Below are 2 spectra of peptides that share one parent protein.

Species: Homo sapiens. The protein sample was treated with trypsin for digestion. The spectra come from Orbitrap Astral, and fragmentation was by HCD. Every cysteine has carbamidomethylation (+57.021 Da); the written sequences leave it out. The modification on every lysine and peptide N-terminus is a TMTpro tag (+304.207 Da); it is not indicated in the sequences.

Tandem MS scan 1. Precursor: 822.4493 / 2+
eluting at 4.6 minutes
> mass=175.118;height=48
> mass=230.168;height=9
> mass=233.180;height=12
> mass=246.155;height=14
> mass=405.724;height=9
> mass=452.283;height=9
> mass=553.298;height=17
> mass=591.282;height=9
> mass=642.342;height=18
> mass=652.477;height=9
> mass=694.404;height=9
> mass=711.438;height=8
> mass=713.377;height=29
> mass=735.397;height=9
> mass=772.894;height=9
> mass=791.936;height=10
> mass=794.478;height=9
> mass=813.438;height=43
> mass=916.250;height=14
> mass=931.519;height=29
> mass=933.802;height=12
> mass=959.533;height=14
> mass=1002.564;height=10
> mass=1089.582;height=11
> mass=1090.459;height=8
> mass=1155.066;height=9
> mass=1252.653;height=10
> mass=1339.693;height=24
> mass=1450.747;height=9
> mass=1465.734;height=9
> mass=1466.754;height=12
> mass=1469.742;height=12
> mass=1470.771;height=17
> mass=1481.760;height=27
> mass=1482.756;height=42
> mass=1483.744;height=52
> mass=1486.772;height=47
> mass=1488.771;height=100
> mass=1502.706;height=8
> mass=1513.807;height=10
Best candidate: SYSAPVSSSLSVR (confidence 0.99)
Peak labels:
175.12	y1
642.34	b3
713.38	b4
735.40	y7
813.44	precursor-H2O++
931.52	y9
1002.56	y10
1089.58	y11
1252.65	y12

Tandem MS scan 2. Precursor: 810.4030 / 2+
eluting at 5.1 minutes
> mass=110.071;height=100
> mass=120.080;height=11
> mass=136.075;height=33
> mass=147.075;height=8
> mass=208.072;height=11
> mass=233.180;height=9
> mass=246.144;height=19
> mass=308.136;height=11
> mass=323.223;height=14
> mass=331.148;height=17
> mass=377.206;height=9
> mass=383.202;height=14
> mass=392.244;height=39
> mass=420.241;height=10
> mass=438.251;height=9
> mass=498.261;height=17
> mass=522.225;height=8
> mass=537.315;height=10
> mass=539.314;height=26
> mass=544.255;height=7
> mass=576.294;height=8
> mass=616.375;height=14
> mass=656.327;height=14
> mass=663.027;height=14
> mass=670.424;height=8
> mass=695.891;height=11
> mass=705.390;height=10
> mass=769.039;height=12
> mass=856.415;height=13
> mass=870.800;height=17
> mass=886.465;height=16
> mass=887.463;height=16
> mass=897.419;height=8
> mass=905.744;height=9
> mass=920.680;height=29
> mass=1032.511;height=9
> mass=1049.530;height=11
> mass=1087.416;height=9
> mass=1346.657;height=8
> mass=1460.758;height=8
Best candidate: SFPSYYTSHVQ (confidence 0.99)
Peak labels:
110.07	immonium H
120.08	immonium F
136.08	immonium Y
147.08	y1
246.14	y2
383.20	y3
392.24	b1
539.31	b2
705.39	b4-H2O
886.47	b5
887.46	b5 13C
897.42	y7
1049.53	b6

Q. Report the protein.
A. Neurofilament light polypeptide (NEFL, P07196).

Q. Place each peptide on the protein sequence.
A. SYSAPVSSSLSVR (42-54), SFPSYYTSHVQ (438-448).

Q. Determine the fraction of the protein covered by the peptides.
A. They cover 24 of 543 residues (4%).